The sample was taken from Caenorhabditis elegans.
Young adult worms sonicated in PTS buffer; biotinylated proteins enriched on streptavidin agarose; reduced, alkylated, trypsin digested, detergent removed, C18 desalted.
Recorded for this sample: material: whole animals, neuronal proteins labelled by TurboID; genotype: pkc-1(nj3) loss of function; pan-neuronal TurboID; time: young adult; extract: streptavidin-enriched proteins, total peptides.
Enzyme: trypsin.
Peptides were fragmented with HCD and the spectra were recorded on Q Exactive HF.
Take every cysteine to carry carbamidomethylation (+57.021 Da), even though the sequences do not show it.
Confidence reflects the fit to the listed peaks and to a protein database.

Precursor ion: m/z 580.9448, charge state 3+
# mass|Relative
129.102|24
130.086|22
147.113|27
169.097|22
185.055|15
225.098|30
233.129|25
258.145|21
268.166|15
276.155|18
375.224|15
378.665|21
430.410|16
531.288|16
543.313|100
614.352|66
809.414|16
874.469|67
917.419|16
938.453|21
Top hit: DDEHKNQPYAPAVEK, highly likely
Elemental formula: C75H113N21O27; Calculated monoisotopic mass: 1739.8115 Da; Precursor error: +0.6 ppm; Bond coverage: 6 of 14; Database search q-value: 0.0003; Protein: Rab GDP dissociation inhibitor (gdi-1, Q2V4S2)
Explained peaks:
147.11 y1
276.16 y2
375.22 y3
543.31 y5
614.35 y6
874.47 y8
129.10 y1-H2O
130.09 y1-NH3
258.15 y2-H2O
169.10 int(AP)
268.17 int(PAV)